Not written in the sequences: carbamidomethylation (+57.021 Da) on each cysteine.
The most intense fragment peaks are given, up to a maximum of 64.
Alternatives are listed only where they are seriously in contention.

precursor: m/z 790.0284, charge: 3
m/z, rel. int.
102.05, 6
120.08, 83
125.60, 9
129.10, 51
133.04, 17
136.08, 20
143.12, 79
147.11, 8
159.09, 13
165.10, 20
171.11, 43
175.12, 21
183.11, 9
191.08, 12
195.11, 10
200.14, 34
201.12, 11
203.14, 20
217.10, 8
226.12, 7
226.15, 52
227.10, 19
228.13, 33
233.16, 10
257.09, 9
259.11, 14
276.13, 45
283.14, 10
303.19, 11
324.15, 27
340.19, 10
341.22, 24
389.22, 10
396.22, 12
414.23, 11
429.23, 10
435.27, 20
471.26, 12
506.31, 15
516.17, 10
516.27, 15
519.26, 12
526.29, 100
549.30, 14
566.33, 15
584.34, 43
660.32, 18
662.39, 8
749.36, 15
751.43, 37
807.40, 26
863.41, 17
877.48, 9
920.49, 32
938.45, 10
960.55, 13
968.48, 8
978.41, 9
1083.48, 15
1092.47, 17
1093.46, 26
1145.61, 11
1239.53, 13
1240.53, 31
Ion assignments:
mz,ion
102.05,immonium E
133.04,immonium C(cam)
143.12,a2
171.11,b2
200.14,a3
203.14,y2
228.13,b3
324.15,int. PPE
340.19,int. LPE
414.23,int. GDKL
429.23,y4
471.26,b5
516.17,int. PECE
526.29,y5
549.30,int. PKPPE
566.33,b6-H2O
584.34,b6
662.39,int. PKPPEI
751.43,y7
968.48,y9
1083.48,b20²⁺
First choice: AVGDKLPECEADDGCPKPPEIA, fairly high
Modifications: only the fixed ones; Elemental formula: C99H158N26O37S2; Share of listed intensity explained: 41%; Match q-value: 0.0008; Source protein: Haptoglobin (HP, P00738); Position in protein: 78-99; Protein's organism: Homo sapiens; Neutral mass: 2367.063 Da; Cleavage: one end was not made by the enzyme

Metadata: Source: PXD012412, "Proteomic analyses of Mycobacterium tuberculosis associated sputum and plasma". Species listed for the study: Mycobacterium tuberculosis and Homo sapiens. Sample conditions: extract: FASP tryptic digest. Digestion enzyme: trypsin. Data were collected with HCD fragmentation on Q Exactive.